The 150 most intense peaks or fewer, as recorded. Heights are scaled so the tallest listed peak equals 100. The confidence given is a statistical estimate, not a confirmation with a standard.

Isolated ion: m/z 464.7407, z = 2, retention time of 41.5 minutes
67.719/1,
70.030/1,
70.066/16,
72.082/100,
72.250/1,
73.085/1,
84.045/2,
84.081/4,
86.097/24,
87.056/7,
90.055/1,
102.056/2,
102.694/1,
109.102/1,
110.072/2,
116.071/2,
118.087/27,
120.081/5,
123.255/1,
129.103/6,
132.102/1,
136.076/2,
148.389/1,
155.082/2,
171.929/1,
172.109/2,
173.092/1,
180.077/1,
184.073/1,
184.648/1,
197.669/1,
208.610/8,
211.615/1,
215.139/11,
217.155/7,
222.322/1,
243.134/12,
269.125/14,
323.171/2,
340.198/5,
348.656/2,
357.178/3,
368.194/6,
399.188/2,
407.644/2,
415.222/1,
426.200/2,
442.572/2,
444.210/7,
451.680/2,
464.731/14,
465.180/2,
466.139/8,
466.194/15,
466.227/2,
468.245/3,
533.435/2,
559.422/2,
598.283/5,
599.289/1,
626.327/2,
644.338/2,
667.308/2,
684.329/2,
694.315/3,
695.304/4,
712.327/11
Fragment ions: 72.082 imm(V), 118.087 y1, 86.097 imm(L/I), 70.066 imm(P), 269.125 internal-PGN, 243.134 b2, 215.139 a2, 712.327 b7, 217.155 y2, 444.210 b4, 87.056 imm(N), 368.194 internal-PGNV, 598.283 b6, 695.304 b7-NH3, 468.245 y5-NH3, 694.315 b7-H2O, 357.178 b3, 684.329 a7, 102.056 imm(E), 84.045 imm(E-H2O), 426.200 b4-H2O, 155.082 internal-PG, 73.085 imm(V) M+1, 599.289 b6 M+1
Candidate: IENSPGNVV (0.99)
Precursor error: +0.7 ppm | Bond coverage: 6 of 8 | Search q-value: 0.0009 | Source protein: Transmembrane glycoprotein NMB (GPNMB, Q14956) | Taxon: Homo sapiens | Measured neutral mass: 927.467 Da | Residues the ladder does not order: I1-E2, P5-G6

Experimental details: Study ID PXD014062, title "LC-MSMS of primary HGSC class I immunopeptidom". The material is from Homo sapiens. Recorded for this sample: material: ovarian tumor tissue; clinical group: high-grade serous ovarian carcinoma; extract: MHC class I immunoprecipitated peptides (W6/32). These are peptides measured without any protease digest. Instrument = Q Exactive HF.